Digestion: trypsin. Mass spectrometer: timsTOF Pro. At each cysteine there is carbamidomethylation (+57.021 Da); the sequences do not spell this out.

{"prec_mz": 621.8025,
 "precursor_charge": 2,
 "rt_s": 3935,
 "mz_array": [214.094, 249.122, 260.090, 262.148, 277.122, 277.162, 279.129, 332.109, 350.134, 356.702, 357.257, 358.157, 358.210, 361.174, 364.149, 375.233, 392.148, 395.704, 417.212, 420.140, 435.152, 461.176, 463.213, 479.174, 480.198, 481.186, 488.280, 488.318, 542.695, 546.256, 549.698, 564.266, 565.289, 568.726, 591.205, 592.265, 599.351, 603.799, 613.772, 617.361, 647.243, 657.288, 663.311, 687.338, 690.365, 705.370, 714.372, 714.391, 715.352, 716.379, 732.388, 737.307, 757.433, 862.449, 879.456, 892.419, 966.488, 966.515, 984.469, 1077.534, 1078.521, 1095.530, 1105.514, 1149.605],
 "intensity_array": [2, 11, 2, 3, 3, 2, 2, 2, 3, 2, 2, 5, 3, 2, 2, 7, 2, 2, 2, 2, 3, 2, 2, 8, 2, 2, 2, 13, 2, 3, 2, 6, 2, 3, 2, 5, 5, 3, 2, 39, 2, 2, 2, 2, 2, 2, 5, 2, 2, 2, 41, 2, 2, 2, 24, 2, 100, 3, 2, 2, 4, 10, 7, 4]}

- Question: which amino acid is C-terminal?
  Arginine [R].

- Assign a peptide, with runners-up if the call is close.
  FESFDEIISR [confident, 99%]

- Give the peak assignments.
  966.488 is y8 | 732.388 is y6 | 617.361 is y5 | 879.456 is y7 | 488.318 is y4 | 249.122 is a2 | 1095.530 is y9 | 479.174 is internal ESFD | 375.233 is y3 | 599.351 is y5-H2O | 714.372 is y6-H2O | 358.210 is y3-NH3 | 350.134 is internal SFD | 262.148 is y2 | 364.149 is b3 | 392.148 is internal FDE

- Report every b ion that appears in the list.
  b3.

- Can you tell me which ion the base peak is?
  mz=966.488; ion=y8; description=the last 8 residues (SFDEIISR), charge 1+